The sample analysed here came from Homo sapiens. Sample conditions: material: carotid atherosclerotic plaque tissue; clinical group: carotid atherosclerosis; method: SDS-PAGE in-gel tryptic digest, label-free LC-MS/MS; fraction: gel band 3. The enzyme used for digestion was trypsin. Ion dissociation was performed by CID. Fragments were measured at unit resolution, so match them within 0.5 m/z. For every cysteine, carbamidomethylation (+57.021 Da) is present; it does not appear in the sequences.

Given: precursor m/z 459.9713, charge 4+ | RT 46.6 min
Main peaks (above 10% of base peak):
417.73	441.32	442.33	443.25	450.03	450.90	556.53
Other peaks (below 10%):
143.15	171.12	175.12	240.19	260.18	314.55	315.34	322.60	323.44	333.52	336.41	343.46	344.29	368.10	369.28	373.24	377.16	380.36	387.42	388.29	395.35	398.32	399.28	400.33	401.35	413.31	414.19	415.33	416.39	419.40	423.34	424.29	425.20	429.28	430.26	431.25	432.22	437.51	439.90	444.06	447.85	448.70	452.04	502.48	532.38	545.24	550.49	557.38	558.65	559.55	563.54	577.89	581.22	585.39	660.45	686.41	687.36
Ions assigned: none
Ranking: none found
Measured neutral mass: 1835.856 Da